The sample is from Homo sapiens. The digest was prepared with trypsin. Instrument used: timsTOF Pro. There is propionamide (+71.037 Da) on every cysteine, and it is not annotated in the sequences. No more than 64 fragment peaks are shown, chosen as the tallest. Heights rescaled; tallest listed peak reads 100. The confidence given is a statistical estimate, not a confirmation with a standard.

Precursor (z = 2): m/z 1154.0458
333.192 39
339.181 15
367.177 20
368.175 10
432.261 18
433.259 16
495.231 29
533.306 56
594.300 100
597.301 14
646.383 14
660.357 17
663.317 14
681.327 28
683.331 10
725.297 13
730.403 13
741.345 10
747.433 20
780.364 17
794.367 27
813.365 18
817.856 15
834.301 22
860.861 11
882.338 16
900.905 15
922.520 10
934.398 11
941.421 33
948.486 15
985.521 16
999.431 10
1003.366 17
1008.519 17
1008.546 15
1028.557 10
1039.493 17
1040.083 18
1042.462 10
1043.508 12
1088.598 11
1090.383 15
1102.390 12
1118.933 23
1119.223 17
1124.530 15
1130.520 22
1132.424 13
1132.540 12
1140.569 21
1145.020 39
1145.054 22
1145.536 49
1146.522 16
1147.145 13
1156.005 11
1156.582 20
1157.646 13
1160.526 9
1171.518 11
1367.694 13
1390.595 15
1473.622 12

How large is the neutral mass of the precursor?
M = (m/z − 1.00728) × 2 = 2306.077 Da.

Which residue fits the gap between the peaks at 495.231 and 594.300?
A gap of 99.069 fits valine (V), residue mass 99.068.

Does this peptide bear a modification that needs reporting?
No reportable modification.

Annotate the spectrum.
y3 at 333.192; b4 at 367.177; y4 at 432.261; b5 at 495.231; y5 at 533.306; b6 at 594.300; y6 at 646.383; b7-H2O at 663.317; b7 at 681.327; y7-NH3 at 730.403; y7 at 747.433; b8-H2O at 794.367; b9 at 941.421; y10 at 1008.519; y19++ at 1039.493; b10 at 1042.462; parent-H2O++ at 1145.054; parent-NH3++ at 1145.536; b14 at 1473.622

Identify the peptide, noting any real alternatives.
{"AGTHQVSMETQESSSTLTVASR": "almost certain, 99%"}

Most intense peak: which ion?
m/z 594.300 is identified as b6, representing the first 6 residues (AGTHQV), charge 1+.

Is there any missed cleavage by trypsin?
None present.